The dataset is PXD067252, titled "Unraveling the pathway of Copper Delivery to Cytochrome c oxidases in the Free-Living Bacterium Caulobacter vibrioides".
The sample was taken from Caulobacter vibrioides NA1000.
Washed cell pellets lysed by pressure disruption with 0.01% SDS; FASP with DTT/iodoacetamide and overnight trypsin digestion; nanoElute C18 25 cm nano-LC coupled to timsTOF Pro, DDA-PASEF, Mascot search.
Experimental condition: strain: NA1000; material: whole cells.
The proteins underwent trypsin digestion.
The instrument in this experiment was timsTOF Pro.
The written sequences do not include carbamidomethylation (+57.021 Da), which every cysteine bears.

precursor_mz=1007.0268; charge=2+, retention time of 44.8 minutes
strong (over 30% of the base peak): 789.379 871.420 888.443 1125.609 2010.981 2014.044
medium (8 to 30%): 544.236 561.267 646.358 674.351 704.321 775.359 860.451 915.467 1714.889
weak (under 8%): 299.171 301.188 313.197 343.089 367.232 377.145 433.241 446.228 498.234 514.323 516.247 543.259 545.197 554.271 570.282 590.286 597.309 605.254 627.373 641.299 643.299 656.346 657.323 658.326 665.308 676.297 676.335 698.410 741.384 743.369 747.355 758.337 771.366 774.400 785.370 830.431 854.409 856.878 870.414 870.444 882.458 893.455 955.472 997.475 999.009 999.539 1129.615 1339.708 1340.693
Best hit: LANFDIDVPAVCAAAALGPK
Probability: 90%
Mods: only the fixed ones | Calculated monoisotopic mass: 2012.0401 Da | Error: -0.5 ppm | Bonds covered: 6 of 19 | Taxon: Caulobacter vibrioides | Neutral mass: 2012.039 Da | Residues the ladder does not order: L1-N3, F4-D5, P9-L17, G18-K20
Interpreted peaks:
301.188 → y3
1125.609 → y12
1339.708 → y14
1714.889 → y17
299.171 → b3
561.267 → b5
674.351 → b6
789.379 → b7
888.443 → b8
543.259 → b5-H2O
544.236 → b5-NH3
656.346 → b6-H2O
657.323 → b6-NH3
771.366 → b7-H2O
870.444 → b8-H2O
871.420 → b8-NH3
646.358 → a6
860.451 → a8
367.232 → internal VPAV
377.145 → internal NFD